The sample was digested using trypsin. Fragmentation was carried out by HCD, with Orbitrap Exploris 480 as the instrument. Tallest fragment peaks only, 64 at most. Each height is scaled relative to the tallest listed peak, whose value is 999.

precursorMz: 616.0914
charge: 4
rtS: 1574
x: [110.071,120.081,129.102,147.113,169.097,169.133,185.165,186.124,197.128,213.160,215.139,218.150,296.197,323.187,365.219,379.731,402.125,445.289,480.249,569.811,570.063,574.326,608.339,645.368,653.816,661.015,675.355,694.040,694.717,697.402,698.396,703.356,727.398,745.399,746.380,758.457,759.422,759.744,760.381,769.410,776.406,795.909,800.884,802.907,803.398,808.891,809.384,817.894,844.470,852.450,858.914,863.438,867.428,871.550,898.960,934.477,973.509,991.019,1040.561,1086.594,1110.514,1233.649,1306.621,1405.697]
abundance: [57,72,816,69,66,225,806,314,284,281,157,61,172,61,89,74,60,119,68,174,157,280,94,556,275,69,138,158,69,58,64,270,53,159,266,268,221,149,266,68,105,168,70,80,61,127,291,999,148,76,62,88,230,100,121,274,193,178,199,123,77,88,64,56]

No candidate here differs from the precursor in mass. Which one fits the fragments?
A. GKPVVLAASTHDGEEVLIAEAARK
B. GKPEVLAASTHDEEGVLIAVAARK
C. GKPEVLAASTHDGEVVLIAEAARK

A fits best. b and y ions matched in the spectrum: 21 for A, 5 for B and 13 for C.

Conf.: 99%
Peak identities: 147.113: y1 | 445.289: y4 | 574.326: y5 | 645.368: y6 | 323.187: y6^2 | 758.457: y7 | 379.731: y7^2 | 769.410: y14^2 | 863.438: y16^2 | 898.960: y17^2 | 934.477: y18^2 | 991.019: y19^2 | 661.015: y19^3 | 1040.561: y20^2 | 694.040: y20^3 | 759.422: y22^3 | 569.811: y22^4 | 186.124: b2 | 1233.649: b13 | 746.380: b15^2 | 795.909: b16^2 | 852.450: b17^2 | 129.102: y1-H2O | 169.097: b2-NH3 | 365.219: b4-NH3 | 296.197: internal PVV | 110.071: imm(H) | 570.063: y22^4 isotope
Probable co-eluting peptide: LVDNGDFLEVHKDFAK, 3+, precursor 616.32. Ions: 213.160: b2 | 218.150: y2 | 608.339: y5 | 745.399: y6 | 844.470: y7 | 973.509: y8 | 1086.594: y9